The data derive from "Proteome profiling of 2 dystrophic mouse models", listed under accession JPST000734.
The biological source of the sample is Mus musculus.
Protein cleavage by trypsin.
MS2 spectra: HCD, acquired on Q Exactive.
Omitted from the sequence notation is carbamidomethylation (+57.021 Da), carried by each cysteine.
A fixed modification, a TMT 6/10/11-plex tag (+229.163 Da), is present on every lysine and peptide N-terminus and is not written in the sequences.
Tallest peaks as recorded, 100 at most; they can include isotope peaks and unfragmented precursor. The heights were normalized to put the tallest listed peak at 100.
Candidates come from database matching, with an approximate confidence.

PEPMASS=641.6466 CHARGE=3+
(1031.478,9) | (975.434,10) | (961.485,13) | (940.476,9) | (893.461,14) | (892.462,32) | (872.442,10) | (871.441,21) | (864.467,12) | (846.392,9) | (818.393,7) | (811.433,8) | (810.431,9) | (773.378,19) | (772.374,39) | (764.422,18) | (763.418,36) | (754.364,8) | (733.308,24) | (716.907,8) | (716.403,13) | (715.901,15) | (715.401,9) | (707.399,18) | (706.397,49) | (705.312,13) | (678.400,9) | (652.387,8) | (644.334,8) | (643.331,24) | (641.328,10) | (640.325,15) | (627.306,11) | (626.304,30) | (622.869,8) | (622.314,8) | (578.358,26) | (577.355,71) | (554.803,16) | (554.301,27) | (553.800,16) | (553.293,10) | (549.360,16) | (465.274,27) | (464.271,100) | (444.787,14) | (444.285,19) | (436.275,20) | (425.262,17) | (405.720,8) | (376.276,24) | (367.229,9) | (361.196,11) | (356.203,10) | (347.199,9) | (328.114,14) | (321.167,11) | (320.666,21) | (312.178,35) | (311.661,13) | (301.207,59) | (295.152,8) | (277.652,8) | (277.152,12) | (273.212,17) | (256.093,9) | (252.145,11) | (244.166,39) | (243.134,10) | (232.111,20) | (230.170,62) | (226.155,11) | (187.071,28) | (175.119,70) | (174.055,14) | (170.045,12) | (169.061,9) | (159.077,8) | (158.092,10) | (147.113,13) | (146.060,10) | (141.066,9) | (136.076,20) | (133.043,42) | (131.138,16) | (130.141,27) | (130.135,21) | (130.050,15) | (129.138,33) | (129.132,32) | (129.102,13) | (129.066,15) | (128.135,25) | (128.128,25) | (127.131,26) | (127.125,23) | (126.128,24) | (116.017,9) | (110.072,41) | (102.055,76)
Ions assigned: 175.119 = y1+; 312.178 = y2+; 425.262 = y3+; 643.331 = y4+; 772.374 = y5+; 871.441 = y6+; 1031.478 = y7+; 301.207 = b1+; 464.271 = b2+; 577.355 = b3+; 706.397 = b4+; 763.418 = b5+; 892.462 = b6+; 158.092 = y1-NH3+; 295.152 = y2-NH3+; 626.304 = y4-NH3+; 754.364 = y5-H2O+; 273.212 = a1+; 436.275 = a2+; 549.360 = a3+; 678.400 = a4+; 864.467 = a6+; 159.077 = int. EG-CO; 169.061 = int. EG-H2O; 187.071 = int. EG; 243.134 = int. LE; 102.055 = imm E; 110.072 = imm H; 133.043 = imm C(cam); 136.076 = imm Y; 230.170 = cleaved tag; 126.128 = reporter ion; 127.125 = reporter ion; 127.131 = reporter ion; 128.128 = reporter ion; 128.135 = reporter ion; 129.132 = reporter ion; 129.138 = reporter ion; 130.135 = reporter ion; 130.141 = reporter ion; 131.138 = reporter ion; 465.274 = b2+ isotope; 578.358 = b3+ isotope; 627.306 = y4-NH3+ isotope; 644.334 = y4+ isotope; 707.399 = b4+ isotope; 764.422 = b5+ isotope; 773.378 = y5+ isotope; 872.442 = y6+ isotope; 893.461 = b6+ isotope
First choice: AYLEGECVEW[Dioxidation]LHR (probable, 90%)
Calculated mass: 1921.9195 Da
Precursor error: -0.8 ppm
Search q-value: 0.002
Observed mass: 1921.918 Da
Order not fixed by the main ion series: none